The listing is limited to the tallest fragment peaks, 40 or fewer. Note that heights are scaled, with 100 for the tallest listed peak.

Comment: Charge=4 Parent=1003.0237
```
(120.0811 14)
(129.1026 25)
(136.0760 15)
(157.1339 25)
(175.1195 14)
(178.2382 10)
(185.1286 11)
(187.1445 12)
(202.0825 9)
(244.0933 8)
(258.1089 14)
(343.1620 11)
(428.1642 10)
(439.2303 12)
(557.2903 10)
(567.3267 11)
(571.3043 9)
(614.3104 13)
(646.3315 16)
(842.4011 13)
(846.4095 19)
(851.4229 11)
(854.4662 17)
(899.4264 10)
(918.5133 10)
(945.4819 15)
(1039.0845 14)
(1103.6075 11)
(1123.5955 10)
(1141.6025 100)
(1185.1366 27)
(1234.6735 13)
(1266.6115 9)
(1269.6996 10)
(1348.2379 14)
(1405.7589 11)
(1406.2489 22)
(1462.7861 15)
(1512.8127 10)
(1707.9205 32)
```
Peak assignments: 646.33: y5; 846.41: y7; 945.48: y8; 1141.60: y10; 571.30: y10(2+); 1269.70: y11; 1707.92: y15; 854.47: y15(2+); 918.51: y16(2+); 1039.08: y19(2+); 1103.61: y20(2+); 1185.14: y21(2+); 1234.67: y22(2+); 1348.24: y25(2+); 1405.76: y26(2+); 1512.81: y28(2+); 185.13: b2; 129.10: y1-H2O; 1123.60: y10-H2O; 157.13: a2; 202.08: SN internal; 244.09: NE internal; 258.11: ADA internal; 343.16: LDGG internal; 439.23: PNNL internal; 567.33: PNNLK internal; 120.08: immonium F; 136.08: immonium Y; 1406.25: y26(2+)+i
Proposed sequence: AISNNEADAVTLDGGLVYEAGLKPNNLKPVVAEFH(cam)GTK (speculative)
Precursor neutral mass: 4008.066 Da

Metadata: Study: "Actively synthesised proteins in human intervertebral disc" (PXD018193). Taxonomy: Homo sapiens. Sample conditions: material: nucleus pulposus; clinical group: adolescent idiopathic scoliosis (young, non-degenerated); treatment: ex vivo explant culture with heavy arginine and lysine in hypoxia (1% oxygen); time: 7 days; medium: arginine- and lysine-free alpha-MEM with 10% dialysed FBS, Arg6 and Lys4. Proteins were cut into peptides with trypsin. The fragmentation method was HCD, and the measurements were made on Orbitrap Fusion Lumos.